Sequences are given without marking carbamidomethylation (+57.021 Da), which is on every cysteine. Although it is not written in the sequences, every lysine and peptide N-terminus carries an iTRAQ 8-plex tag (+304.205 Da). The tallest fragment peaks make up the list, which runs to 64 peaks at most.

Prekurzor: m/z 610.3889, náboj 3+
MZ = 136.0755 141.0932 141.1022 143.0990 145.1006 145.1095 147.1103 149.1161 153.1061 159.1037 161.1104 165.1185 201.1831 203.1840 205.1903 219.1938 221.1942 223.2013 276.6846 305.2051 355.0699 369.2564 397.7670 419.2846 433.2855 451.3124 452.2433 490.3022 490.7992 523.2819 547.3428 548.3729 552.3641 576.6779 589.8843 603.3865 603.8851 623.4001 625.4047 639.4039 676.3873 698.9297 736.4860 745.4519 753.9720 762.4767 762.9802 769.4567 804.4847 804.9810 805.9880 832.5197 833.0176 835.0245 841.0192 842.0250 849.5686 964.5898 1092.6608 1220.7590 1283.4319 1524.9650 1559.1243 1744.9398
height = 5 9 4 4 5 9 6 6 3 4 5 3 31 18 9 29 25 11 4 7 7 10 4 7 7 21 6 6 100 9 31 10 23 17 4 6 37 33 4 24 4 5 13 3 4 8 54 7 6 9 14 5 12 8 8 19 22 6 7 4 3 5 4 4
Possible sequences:
1. KGADLLATK (prob. 99%)
Modifications: only the fixed ones; Theoretical neutral mass: 1828.1550 Da; Mass error: -5.5 ppm; Matched intensity: 43%; Cleavages seen: 8 of 8; Neutral mass: 1828.145 Da
Marked peaks:
  451.3124 y1
  552.3641 y2
  276.6846 y2(2+)
  623.4001 y3
  736.4860 y4
  849.5686 y5
  964.5898 y6
  1092.6608 y8
  369.2564 b1(2+)
  397.7670 b2(2+)
  433.2855 b3(2+)
  490.7992 b4(2+)
  547.3428 b5(2+)
  603.8851 b6(2+)
  639.4039 b7(2+)

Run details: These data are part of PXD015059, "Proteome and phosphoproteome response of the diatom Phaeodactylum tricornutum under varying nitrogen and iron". Organism(s): Phaeodactylum tricornutum. Experimental condition: material: cells; fraction: fraction 1. Mass spectrometer used: LTQ Orbitrap Velos.